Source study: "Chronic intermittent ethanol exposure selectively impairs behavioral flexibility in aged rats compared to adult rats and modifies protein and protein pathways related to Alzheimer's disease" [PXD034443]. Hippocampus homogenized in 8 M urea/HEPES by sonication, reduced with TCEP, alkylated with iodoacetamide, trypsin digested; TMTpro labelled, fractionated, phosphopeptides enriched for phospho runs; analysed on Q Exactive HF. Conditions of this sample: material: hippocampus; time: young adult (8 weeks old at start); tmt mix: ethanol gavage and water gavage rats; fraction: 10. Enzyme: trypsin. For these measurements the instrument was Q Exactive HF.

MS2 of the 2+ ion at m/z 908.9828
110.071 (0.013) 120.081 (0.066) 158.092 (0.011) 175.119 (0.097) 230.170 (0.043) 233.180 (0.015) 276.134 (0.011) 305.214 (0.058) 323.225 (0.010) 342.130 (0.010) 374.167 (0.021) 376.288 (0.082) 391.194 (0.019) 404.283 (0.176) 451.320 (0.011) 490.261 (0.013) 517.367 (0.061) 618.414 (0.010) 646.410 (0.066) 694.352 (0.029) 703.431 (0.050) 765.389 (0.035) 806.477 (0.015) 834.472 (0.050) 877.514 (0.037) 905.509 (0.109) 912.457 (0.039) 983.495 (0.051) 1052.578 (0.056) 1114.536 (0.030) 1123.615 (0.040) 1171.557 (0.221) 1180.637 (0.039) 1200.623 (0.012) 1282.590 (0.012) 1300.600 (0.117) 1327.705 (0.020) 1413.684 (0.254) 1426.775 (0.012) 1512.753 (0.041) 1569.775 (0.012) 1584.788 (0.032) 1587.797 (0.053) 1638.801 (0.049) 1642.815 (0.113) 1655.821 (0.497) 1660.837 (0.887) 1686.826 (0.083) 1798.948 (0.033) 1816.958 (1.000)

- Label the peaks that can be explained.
  175.119 y1 +R | 391.194 y3 +SE | 490.261 y4 +V | 694.352 y6 +GF | 765.389 y7 +A | 912.457 y8 +F | 983.495 y9 +A | 1114.536 y10 +M | 1171.557 y11 +G | 1300.600 y12 +E | 1413.684 y13 +L | 404.283 b1 +[TMTpro]-V | 517.367 b2 +L | 646.410 b3 +E | 703.431 b4 +G | 834.472 b5 +M | 905.509 b6 +A | 1052.578 b7 +F | 1123.615 b8 +A | 1180.637 b9 +G | 1327.705 b10 +F | 1426.775 b11 +V | 158.092 y1-NH3 | 374.167 y3-NH3 | 1282.590 y12-H2O | 376.288 a1 | 618.414 a3 | 806.477 a5 | 877.514 a6 | 1816.958 precursor | 276.134 internal FAG | 120.081 immonium F | 305.214 cleaved tag

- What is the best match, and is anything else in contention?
  [TMTpro]-VLEGMAFAGFVSER (very strong, 99%)

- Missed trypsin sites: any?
  It has none.